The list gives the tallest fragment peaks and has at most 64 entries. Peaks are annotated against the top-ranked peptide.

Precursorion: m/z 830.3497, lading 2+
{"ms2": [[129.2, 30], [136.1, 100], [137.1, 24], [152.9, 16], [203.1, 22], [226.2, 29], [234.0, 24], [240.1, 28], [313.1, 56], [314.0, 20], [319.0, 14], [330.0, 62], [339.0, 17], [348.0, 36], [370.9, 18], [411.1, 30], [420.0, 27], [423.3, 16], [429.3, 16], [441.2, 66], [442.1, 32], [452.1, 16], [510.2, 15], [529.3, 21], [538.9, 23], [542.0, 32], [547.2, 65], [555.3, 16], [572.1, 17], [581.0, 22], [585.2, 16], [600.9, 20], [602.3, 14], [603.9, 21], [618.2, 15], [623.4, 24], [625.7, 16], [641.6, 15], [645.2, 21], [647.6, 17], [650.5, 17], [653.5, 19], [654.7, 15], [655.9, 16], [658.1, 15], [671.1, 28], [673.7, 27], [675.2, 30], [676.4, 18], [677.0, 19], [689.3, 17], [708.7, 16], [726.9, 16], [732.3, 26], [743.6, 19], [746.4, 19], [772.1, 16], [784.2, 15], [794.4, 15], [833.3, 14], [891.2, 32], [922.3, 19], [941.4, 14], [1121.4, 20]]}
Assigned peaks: 234.0 -> y2 +SK; 547.2 -> y5 +PSE; 675.2 -> y6 +K; 891.2 -> y8 +SE; 1121.4 -> y10 +MV; 411.1 -> b3 +S[+79.9663]NE; 538.9 -> b4 +Q; 129.2 -> y1-18; 658.1 -> y6-17; 313.1 -> b3-98; 441.2 -> b4-98; 572.1 -> b5-98; 671.1 -> b6-98
Leading candidate: S[+79.9663]NEQMVSEKPSESK - very strong, 99%
Elemental formula: C63H107N18O30PS
Monoisotopic mass: 1658.6859 Da
Precursor mass error: -0.6 ppm
Intensity explained: 28%
Protein: Calpastatin (Cast, P51125)
Position in protein: 165-178
Protein's organism: Mus musculus

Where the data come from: The sample was prepared from Mus musculus. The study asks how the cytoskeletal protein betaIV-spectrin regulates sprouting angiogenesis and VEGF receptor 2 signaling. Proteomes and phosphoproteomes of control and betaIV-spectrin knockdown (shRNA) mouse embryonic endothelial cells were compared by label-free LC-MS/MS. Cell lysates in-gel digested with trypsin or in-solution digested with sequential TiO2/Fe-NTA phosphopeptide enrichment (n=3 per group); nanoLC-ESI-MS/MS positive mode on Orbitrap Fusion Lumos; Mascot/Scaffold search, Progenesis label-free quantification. The sample: material: endothelial cells; extract: phosphopeptide enrichment, TiO2. The instrument was Orbitrap Fusion Lumos. Fragment tolerance: 0.5 m/z.